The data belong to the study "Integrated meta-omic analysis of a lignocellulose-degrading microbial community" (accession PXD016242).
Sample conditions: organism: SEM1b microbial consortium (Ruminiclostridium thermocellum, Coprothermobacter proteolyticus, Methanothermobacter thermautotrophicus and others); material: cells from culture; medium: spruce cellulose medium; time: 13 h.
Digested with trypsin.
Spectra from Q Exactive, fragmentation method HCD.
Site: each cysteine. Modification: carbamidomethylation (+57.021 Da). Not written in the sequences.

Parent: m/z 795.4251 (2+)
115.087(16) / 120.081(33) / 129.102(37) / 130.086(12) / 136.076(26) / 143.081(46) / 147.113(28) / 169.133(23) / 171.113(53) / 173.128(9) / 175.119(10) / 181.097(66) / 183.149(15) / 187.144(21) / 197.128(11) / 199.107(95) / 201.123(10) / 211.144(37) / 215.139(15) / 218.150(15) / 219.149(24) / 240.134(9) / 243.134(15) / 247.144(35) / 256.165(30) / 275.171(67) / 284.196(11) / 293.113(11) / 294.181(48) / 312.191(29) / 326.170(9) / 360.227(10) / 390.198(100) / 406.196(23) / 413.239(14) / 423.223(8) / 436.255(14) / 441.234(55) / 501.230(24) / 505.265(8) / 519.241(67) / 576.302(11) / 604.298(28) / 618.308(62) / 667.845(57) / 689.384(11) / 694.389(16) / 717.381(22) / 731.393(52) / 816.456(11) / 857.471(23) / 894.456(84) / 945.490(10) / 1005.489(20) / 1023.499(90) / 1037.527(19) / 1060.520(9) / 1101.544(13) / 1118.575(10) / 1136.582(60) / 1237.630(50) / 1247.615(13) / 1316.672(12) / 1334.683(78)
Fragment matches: {"y1+ +K": 147.113, "y2+ +A": 218.150, "y3+ +G": 275.171, "y4+ +N[Deamidated]": 390.198, "y5+ +E": 519.241, "y6+ +V": 618.308, "y7+ +L": 731.393, "y8+ +Y": 894.456, "y9+ +E": 1023.499, "y10+ +I": 1136.582, "y11+ +T": 1237.630, "y12+ +P": 1334.683, "y12++": 667.845, "b2+ +AA": 143.081, "b3+ +L": 256.165, "y1-H2O+": 129.102, "y1-NH3+": 130.086, "y2-NH3+": 201.123, "y5-H2O+": 501.230, "y9-H2O+": 1005.489, "y10-H2O+": 1118.575, "y12-H2O+": 1316.672, "b5-H2O+": 436.255, "a2+": 115.087, "internal PT-CO": 171.113, "internal PT-H2O": 181.097, "internal LP-CO": 183.149, "internal TI-CO": 187.144, "internal TI-H2O": 197.128, "internal PT": 199.107, "internal LP": 211.144, "internal TI": 215.139, "internal IE": 243.134, "internal EY": 293.113, "internal LPT-H2O": 294.181, "internal LPT": 312.191, "internal IEY": 406.196, "internal PTIE": 441.234, "internal EYLV": 505.265, "internal PTIEY": 604.298, "internal PTIEYL": 717.381, "immonium Y": 136.076}
Interpretation: AALPTIEYLVEN[Deamidated]GAK
Confidence: 0.99
Modified residues: deamidation on N12; Bond coverage: 13 of 14; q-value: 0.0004; From protein: Phosphoglycerate kinase (pgk, B5Y8I0); Taxon: Coprothermobacter proteolyticus; Precursor neutral mass: 1588.836 Da; Residues the ladder does not order: none